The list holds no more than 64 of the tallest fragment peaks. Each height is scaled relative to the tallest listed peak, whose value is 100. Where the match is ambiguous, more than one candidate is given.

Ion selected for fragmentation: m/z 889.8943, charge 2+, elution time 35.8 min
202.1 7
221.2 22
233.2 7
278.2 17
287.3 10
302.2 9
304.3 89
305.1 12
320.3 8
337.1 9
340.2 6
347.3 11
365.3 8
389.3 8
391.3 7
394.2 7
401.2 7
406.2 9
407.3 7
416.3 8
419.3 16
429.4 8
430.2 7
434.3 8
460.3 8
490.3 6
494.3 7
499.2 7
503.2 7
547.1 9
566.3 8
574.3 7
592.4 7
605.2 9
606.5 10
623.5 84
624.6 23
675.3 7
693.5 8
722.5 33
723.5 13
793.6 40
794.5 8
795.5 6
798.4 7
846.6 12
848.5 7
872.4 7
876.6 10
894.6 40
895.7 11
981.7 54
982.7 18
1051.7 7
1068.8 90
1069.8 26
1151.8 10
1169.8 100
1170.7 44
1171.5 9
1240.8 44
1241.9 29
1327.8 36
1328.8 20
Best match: YGGSSSATSSTAVGFDER 0.99
Precursor mass error: -0.8 ppm; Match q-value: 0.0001; Order not fixed by the main ion series: Y1-G2, E17-R18
Peak assignments: 221.2: b2 | 278.2: b3 | 287.3: y2-NH3 | 304.3: y2 | 347.3: b4-H2O | 365.3: b4 | 419.3: y3 | 434.3: b5-H2O | 566.3: y4 | 592.4: b7-H2O | 606.5: y5-NH3 | 623.5: y5 | 624.6: y5 isotope | 693.5: b8-H2O | 722.5: y6 | 723.5: y6 isotope | 793.6: y7 | 794.5: y7 isotope | 798.4: b9 | 876.6: y8-H2O | 894.6: y8 | 895.7: y8 isotope | 981.7: y9 | 982.7: y9 isotope | 1051.7: y10-NH3 | 1068.8: y10 | 1069.8: y10 isotope | 1151.8: y11-H2O | 1169.8: y11 | 1170.7: y11 isotope | 1240.8: y12 | 1241.9: y12 isotope | 1327.8: y13 | 1328.8: y13 isotope

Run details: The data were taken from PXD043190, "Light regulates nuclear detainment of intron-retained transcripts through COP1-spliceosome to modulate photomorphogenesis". The sample analysed here came from Arabidopsis thaliana. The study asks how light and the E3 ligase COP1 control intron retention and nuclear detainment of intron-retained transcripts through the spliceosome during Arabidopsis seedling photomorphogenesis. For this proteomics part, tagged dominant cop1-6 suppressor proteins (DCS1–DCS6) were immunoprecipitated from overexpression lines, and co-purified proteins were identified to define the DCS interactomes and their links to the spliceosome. Recorded for this sample: genotype: DCS4 overexpression (Flag tag); treatment: immunoprecipitation bait DCS4 (Flag tag). The proteins were cleaved with trypsin. Acquisition: HCD on Orbitrap Fusion. Fragment tolerance: 0.5 m/z.